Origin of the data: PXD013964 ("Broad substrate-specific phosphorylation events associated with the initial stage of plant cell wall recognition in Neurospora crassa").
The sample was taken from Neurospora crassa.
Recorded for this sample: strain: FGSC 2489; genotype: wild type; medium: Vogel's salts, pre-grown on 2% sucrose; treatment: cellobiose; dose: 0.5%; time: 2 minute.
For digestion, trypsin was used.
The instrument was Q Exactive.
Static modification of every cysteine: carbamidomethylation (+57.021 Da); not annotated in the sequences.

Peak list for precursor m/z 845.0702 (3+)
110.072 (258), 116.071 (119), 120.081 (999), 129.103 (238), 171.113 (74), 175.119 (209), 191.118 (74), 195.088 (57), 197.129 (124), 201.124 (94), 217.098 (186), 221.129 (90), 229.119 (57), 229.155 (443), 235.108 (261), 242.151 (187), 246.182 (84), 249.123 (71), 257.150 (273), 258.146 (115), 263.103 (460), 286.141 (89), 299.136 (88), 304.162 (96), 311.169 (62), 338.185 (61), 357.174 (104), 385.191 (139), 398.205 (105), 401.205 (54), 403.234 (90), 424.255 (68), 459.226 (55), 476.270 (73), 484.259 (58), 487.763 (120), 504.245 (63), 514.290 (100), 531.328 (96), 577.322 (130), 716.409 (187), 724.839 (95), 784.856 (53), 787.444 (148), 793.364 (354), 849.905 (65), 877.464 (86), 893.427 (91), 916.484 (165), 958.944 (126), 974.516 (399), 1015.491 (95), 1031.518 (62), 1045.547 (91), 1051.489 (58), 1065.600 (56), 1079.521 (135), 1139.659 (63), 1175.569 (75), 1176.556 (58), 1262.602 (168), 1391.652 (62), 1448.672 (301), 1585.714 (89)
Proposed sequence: FDLGALMSLHGESGSDEAGQKVER (99%)
Modified residues: none; Molecular formula: C106H169N31O39S; Theoretical neutral mass: 2532.1915 Da; Precursor mass error: -1.1 ppm; Explained intensity: 60%; Bonds covered: 19 of 23; Species: Neurospora crassa
Fragment ions:
120.081,imm. F
263.103,b2
793.364,y15^2
1448.672,y14
235.108,a2
110.072,imm. H
175.119,y1
716.409,y6
242.151,int. LGA
1262.602,y12
916.484,y8
787.444,y7
1079.521,y21^2
958.944,y18^2
514.290,y4-NH3
531.328,y4
304.162,y2
1015.491,y19^2
724.839,y14^2
201.124,int. SL
893.427,y17^2
403.234,y3
286.141,int. DLG
1585.714,y15
1175.569,y11
171.113,int. LG
849.905,y16^2
504.245,b5
1391.652,y13
1031.518,y9
338.185,int. SLH
229.119,int. DL
195.088,int. HG
784.856,y15-NH3^2